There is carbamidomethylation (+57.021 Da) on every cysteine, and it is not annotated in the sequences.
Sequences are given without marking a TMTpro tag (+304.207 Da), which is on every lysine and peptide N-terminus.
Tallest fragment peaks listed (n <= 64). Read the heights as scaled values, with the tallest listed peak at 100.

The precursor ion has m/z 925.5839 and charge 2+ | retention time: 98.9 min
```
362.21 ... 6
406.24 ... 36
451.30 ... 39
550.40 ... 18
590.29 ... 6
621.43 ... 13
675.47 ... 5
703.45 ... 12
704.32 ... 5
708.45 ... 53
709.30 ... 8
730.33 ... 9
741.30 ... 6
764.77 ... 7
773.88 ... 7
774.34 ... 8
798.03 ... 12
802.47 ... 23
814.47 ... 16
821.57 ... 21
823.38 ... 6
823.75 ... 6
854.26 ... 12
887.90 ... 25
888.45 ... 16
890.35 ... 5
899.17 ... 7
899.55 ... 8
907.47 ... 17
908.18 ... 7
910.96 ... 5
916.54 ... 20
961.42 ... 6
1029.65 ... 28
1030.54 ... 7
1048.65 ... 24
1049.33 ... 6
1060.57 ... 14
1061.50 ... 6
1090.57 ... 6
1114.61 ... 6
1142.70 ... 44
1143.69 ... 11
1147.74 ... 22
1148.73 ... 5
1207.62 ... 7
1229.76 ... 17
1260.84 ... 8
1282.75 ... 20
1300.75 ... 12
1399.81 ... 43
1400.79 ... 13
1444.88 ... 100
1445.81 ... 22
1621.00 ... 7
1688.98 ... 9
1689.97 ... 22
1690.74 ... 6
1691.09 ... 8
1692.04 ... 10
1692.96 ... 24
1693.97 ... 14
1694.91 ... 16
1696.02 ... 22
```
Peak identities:
  451.30 y1+ +K
  550.40 y2+ +V
  621.43 y3+ +A
  708.45 y4+ +S
  821.57 y5+ +I
  1048.65 y7+ +NL
  1147.74 y8+ +V
  1260.84 y9+ +I
  1444.88 y11+ +PS
  406.24 b1+ +T
  590.29 b3+ +PS
  703.45 b4+ +I
  802.47 b5+ +V
  1029.65 b7+ +NL
  1142.70 b8+ +I
  1229.76 b9+ +S
  1300.75 b10+ +A
  1399.81 b11+ +V
  899.55 b6-NH3+
  1282.75 b10-H2O+
  675.47 a4+
  704.32 b4+ M+1
  709.30 y4+ M+1
  1030.54 b7+ M+1
  1143.69 b8+ M+1
  1148.73 y8+ M+1
  1400.79 b11+ M+1
  1445.81 y11+ M+1
Best match: TPSIVNLISAVK [very high]
Modifications: only the fixed ones; Monoisotopic mass: 1849.1534 Da; Precursor mass error: -0.1 ppm; Share of listed intensity explained: 62%; Bond coverage: 9 of 11; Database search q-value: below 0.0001; Order taken from the database: P2-S3, N6-L7

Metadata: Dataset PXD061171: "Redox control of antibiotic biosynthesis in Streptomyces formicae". The sample derives from Streptomyces formicae. Recorded for this sample: material: whole-cell biomass; medium: SFM agar; time: 5 days growth. The protease used was trypsin. The instrument was Orbitrap Eclipse, and the fragmentation method was CID. Fragment masses are of low resolution, good to about 0.5 m/z.